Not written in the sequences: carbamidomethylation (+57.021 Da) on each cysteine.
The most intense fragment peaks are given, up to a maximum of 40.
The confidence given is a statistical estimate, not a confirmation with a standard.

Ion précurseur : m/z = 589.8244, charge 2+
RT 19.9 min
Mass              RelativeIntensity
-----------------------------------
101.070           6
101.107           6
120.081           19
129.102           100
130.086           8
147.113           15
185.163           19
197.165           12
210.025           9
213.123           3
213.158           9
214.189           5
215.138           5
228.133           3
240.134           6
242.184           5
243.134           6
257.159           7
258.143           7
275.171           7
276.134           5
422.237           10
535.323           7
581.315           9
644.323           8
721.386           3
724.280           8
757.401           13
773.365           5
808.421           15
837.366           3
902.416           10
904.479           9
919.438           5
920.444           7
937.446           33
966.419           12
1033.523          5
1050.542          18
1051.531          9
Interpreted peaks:
ion	m/z
y1	147.113
y2	275.171
y3	422.237
y4	535.323
y6	721.386
y7	808.421
y8	937.446
y9	1050.542
b2	242.184
b5++	258.143
b6	644.323
b7	757.401
b8	904.479
y1-H2O	129.102
y1-NH3	130.086
y2-H2O	257.159
y8-H2O	919.438
y8-NH3	920.444
y9-NH3	1033.523
a1	101.107
a2	214.189
p-NH3++	581.315
int. IE-CO	215.138
int. IE	243.134
int. FQ	276.134
imm. Q	101.070
imm. F	120.081
Possible identities:
  KIESGELFQK 0.99
Theoretical neutral mass: 1177.6343 Da
Explained intensity: 76%
Cleavages seen: 9 of 9
Source protein: 2-oxoglutarate dehydrogenase E1 component (odhA, P23129)
Position in protein: 173-182
Organism: Bacillus subtilis
Observed mass: 1177.634 Da

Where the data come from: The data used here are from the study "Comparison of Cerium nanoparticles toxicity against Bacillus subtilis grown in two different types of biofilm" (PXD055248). The sample material stems from Bacillus subtilis. The digestion used trypsin. Acquisition instrument: Q Exactive.